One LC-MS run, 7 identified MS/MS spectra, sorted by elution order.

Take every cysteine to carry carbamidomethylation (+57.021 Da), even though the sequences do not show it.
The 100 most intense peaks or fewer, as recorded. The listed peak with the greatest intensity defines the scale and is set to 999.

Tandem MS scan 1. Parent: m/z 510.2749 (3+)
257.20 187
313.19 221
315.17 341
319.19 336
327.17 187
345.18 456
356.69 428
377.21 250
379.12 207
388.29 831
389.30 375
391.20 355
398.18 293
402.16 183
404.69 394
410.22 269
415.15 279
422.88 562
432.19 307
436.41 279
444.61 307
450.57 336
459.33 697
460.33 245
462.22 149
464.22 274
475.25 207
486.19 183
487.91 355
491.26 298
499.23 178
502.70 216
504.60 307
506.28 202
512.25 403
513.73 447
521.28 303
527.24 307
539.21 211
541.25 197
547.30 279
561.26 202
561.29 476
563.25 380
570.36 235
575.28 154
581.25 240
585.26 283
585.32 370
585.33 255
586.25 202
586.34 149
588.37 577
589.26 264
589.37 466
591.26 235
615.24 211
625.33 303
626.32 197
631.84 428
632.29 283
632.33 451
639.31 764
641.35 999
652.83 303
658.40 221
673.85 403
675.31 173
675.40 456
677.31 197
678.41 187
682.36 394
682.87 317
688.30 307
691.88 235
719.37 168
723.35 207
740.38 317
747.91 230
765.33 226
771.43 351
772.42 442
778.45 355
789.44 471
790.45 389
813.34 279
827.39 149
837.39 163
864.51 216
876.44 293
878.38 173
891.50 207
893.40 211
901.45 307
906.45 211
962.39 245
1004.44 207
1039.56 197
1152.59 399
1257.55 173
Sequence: FTKDFTNSEALKK, very strong, 99%
Matched intensity: 29%
From protein: Aminomethyltransferase (gcvT, A0A1M7BDJ6)
Position in protein: 260-272
Taxon: Flavobacterium johnsoniae
Neutral mass: 1527.803 Da
Labelled peaks: 388.29 y3 +LKK | 459.33 y4 +A | 588.37 y5 +E | 675.40 y6 +S | 789.44 y7 +N | 1152.59 y10 +DFT | 377.21 b3 +FTK | 639.31 b5 +DF | 257.20 y2-18 | 570.36 y5-18 | 771.43 y7-18 | 772.42 y7-17 | 631.84 y11-18^2 | 632.33 y11-17^2 | 682.36 y12-18^2 | 837.39 b7-17 | 462.22 b8-18^2 | 527.24 b9-17^2 | 504.60 prec-17^3 | 402.16 int(NSEA) | 460.33 y4 isotope | 682.87 y12-18^2 isotope | 790.45 y7 isotope

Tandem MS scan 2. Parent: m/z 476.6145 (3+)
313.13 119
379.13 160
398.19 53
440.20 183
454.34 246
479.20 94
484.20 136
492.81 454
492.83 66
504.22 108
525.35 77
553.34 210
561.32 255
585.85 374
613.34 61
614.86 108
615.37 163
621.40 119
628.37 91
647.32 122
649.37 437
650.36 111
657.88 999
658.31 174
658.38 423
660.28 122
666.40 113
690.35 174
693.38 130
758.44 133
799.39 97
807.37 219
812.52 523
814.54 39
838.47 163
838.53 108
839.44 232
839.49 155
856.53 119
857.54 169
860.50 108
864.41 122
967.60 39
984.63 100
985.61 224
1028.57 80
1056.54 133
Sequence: LSGWTAPKDVILK, strong, 90%
Matched intensity: 35%
Neutral mass: 1426.822 Da
Labelled peaks: 812.52 y7 | 492.81 y9^2 +TA | 585.85 y10^2 +W | 657.88 y12^2 +SG | 454.34 y4-18 | 649.37 y12-17^2

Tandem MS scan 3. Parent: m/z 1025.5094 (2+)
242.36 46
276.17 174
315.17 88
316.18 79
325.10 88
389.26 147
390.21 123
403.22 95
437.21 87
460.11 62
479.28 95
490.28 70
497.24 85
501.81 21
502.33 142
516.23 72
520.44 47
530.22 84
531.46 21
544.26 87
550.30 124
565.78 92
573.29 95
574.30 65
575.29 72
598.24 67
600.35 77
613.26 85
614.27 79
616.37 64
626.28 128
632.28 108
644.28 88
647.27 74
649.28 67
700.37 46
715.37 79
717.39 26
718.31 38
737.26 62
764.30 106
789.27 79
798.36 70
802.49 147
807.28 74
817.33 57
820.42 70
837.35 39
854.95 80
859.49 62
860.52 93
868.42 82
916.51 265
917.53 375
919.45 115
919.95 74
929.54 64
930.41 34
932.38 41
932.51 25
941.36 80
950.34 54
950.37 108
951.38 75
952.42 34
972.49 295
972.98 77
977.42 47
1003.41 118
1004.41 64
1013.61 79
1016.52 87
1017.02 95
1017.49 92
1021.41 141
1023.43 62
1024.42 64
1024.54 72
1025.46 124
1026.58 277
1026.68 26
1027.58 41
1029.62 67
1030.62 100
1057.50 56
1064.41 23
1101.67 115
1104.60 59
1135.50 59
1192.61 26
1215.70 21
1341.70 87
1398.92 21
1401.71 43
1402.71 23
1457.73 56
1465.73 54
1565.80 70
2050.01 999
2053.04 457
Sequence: TLTSDMDADAIGGSVNLITR, very strong, 99%
Matched intensity: 26%
From protein: TonB-dependent receptor (SAMN05444388_101576, A0A1M5GUY3)
Position in protein: 243-262
Taxon: Flavobacterium johnsoniae
Neutral mass: 2049.004 Da
Labelled peaks: 276.17 y2 +TR | 502.33 y4 +LI | 616.37 y5 +N | 859.49 y8 +GSV | 916.51 y9 +G | 1401.71 y14 | 316.18 b3 +TLT | 403.22 b4 +S | 649.28 b6 +DM | 764.30 b7 +D | 950.37 b9 +AD | 1021.41 b10 +A | 817.33 b8-18 | 2050.01 prec | 951.38 b9 isotope | 1402.71 y14 isotope

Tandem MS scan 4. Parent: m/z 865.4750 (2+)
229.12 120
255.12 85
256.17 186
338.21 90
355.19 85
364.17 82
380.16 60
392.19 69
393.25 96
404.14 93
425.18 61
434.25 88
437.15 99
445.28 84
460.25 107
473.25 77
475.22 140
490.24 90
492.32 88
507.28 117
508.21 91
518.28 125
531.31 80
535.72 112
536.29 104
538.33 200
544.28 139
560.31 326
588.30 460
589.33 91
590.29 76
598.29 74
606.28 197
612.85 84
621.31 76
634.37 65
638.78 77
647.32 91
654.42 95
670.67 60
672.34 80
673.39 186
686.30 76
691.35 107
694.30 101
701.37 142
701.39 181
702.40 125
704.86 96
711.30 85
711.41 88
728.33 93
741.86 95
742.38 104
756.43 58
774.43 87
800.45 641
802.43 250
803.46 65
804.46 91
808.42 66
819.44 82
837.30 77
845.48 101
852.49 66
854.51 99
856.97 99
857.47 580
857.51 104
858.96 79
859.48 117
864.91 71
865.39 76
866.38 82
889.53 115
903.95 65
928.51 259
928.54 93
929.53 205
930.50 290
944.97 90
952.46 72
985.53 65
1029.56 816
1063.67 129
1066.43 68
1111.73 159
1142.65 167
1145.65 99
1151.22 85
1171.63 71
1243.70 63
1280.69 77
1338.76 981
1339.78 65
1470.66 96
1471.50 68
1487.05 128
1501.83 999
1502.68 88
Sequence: LDYPVLTAGPATVLDGK, very strong, 99%
Matched intensity: 50%
From protein: SusD/RagB family nutrient-binding outer membrane lipoprotein (BKM63_19115, A0A1J7BNC7)
Position in protein: 418-434
Taxon: Flavobacterium johnsoniae
Neutral mass: 1728.935 Da
Labelled peaks: 531.31 y5 | 800.45 y8 +PAT | 857.47 y9 +G | 928.51 y10 +A | 1029.56 y11 +T | 1142.65 y12 +L | 1338.76 y14 +PV | 1501.83 y15 +Y | 229.12 b2 +LD | 392.19 b3 +Y | 588.30 b5 +PV | 701.39 b6 +L | 802.43 b7 +T | 930.50 b9 +AG | 612.85 y13-17^2 | 1280.69 b13-18 | 560.31 a5 | 673.39 a6 | 856.97 prec-17^2 | 475.22 int(DYPV) | 702.40 b6 isotope | 929.53 y10 isotope

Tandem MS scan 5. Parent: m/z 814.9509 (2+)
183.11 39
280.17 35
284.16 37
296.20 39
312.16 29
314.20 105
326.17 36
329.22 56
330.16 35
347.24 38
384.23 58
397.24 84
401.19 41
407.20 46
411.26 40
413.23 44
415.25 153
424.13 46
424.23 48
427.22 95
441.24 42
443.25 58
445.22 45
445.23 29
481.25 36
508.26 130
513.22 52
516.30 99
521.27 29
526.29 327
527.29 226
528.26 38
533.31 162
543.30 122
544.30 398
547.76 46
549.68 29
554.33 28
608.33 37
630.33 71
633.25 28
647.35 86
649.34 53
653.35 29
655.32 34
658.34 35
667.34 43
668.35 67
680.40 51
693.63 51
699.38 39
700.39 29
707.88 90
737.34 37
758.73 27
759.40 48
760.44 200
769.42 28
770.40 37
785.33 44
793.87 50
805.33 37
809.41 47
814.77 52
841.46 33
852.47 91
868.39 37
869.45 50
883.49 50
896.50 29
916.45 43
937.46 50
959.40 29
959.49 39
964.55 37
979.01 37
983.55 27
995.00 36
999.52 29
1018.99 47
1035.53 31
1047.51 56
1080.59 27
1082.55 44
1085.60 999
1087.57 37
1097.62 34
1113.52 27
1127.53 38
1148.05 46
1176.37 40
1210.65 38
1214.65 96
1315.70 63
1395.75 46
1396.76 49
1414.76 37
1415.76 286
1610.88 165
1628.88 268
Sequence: TLVTEPEVINWIKS, very strong, 99%
Matched intensity: 56%
From protein: Glutathione peroxidase (BKM63_18440, A0A1J7C583)
Position in protein: 182-195
Taxon: Flavobacterium johnsoniae
Neutral mass: 1627.887 Da
Labelled peaks: 533.31 y4 | 647.35 y5 +N | 760.44 y6 +I | 1085.60 y9 +PEV | 543.30 y9^2 | 1214.65 y10 +E | 1315.70 y11 +T | 658.34 y11^2 | 1414.76 y12 +V | 707.88 y12^2 | 314.20 b3 +TLV | 415.25 b4 +T | 544.30 b5 +E | 770.40 b7 +PE | 869.45 b8 +V | 1395.75 b12 | 329.22 y3-18 | 630.33 y5-17 | 649.34 y11-18^2 | 1396.76 y12-18 | 699.38 y12-17^2 | 296.20 b3-18 | 397.24 b4-18 | 526.29 b5-18 | 964.55 b9-18 | 516.30 a5 | 1628.88 prec | 427.22 int(VTEP) | 443.25 int(LVTE) | 527.29 b5-18 isotope

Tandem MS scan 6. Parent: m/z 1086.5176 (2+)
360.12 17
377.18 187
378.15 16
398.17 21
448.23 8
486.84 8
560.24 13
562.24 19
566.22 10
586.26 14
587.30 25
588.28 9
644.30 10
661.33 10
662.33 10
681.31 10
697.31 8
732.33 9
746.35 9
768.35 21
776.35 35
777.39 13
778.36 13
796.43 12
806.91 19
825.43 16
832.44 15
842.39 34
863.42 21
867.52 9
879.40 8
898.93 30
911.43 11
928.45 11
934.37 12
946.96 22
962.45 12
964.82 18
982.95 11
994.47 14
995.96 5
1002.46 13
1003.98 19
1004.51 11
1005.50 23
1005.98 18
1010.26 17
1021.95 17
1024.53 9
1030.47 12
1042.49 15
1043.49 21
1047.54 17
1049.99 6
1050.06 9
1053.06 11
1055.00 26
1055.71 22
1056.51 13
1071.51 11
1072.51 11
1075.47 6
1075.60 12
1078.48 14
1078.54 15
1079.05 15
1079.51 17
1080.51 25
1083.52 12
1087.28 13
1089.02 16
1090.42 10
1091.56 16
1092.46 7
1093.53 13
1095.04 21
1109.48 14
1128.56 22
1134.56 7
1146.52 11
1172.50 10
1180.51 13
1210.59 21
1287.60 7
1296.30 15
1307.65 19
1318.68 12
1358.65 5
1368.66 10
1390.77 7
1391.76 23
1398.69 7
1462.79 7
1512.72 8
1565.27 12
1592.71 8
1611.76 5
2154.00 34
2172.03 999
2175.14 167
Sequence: LGGPDNGGTRVWWDVNAPNF, strong, 90%
Matched intensity: 49%
From protein: Susd and RagB outer membrane lipoprotein (SAMN05444388_10227, A0A1M5IBB6)
Position in protein: 507-526
Taxon: Flavobacterium johnsoniae
Neutral mass: 2171.021 Da
Labelled peaks: 377.18 y3 +PNF | 661.33 y6 +VNA | 776.35 y7 +D | 962.45 y8 +W | 1024.53 b11 | 1210.59 b12 +W | 946.96 b18^2 | 1003.98 b19^2 +N | 644.30 y6-17 | 2172.03 prec

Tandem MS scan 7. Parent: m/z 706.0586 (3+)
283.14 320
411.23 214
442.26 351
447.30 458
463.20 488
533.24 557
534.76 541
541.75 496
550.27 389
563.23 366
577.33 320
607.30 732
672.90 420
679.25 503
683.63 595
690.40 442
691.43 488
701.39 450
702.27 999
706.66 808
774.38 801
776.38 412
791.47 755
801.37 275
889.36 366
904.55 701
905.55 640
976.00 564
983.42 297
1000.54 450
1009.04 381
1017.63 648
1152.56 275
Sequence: VLGKDM(+15.99)NPNNIITLMSVLK, strong, 90%
Matched intensity: 32%
From protein: DUF4252 domain-containing protein (SAMN05444388_10378, A0A1M5KH81)
Position in protein: 143-161
Taxon: Flavobacterium johnsoniae
Neutral mass: 2115.154 Da
Labelled peaks: 791.47 y7 | 904.55 y8 +I | 1017.63 y9 +I | 1009.04 y18^2 | 774.38 b7 | 1000.54 y18-17^2 | 541.75 b10-17^2 | 442.26 int(NIIT) | 905.55 y8 isotope

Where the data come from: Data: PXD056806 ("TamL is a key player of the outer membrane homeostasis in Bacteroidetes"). Sample: Flavobacterium johnsoniae. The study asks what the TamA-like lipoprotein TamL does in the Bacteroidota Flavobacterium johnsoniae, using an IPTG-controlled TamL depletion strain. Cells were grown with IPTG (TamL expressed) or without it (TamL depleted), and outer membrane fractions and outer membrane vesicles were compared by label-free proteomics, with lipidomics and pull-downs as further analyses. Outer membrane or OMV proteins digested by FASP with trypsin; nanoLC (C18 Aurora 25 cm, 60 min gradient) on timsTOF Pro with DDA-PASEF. Sample details: medium: CYE medium. The protease here was trypsin. Mass spectrometer: timsTOF Pro.